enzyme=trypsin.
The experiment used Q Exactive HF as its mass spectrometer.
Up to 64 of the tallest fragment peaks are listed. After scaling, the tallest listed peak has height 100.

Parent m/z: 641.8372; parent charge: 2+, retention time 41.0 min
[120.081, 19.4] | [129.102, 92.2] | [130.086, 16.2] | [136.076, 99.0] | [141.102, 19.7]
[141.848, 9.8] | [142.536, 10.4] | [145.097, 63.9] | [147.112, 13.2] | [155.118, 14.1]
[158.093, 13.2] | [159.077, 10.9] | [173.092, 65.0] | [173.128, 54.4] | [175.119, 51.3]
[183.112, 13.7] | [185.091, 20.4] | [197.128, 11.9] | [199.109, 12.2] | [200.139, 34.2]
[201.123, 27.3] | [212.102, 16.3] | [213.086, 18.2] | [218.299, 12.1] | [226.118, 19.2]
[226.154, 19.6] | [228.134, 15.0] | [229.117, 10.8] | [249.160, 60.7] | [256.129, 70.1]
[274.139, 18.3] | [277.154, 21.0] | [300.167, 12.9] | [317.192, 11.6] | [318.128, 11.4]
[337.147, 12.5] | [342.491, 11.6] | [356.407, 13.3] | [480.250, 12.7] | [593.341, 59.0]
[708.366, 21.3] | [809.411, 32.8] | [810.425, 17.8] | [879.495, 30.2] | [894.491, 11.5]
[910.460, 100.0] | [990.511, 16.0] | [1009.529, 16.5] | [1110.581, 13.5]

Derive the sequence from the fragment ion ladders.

The precursor sits at m/z 641.8372 with charge 2+, so the neutral mass is 1281.660 Da.

y series, C-terminal residue first, counted from water plus a proton (19.018):
y1 175.119: +156.101 = R
y3 317.192: +142.073 = tentatively A + A
y4 480.250: +163.058 = Y
y5 593.341: +113.091 = L/I
y6 708.366: +115.025 = D
y7 809.411: +101.045 = T
y8 910.460: +101.049 = T
y9 1009.529: +99.069 = V
y10 1110.581: +101.052 = T
MH+ minus the last y ion: 172.09 = a gap consistent with A + T

Series: b; read from: N-terminus; start: a proton (1.007):
b2 173.092: +172.085 = a gap consistent with A + T
b3 274.139: +101.047 = T

These singly charged ions give only part of the sequence: [172.085]TVTTDLY[142.073]R. L stands for leucine or isoleucine, which have the same mass.

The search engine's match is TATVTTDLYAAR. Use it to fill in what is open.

172.085 = TA (calculated 172.085)
142.073 = AA (calculated 142.074)
The peptide's calculated mass is 1281.656 Da.

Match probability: 0.99
What each peak is:
136.076 → imm. Y
145.097 → a2+
158.093 → y1-NH3+
173.092 → b2+
173.128 → internal TV-CO
175.119 → y1+
183.112 → internal TV-H2O
201.123 → internal TV
229.117 → internal DL
249.160 → internal LY-CO
256.129 → b3-H2O+
274.139 → b3+
277.154 → internal LY
300.167 → y3-NH3+
317.192 → y3+
318.128 → internal TTD
480.250 → y4+
593.341 → y5+
708.366 → y6+
809.411 → y7+
910.460 → y8+
1009.529 → y9+
1110.581 → y10+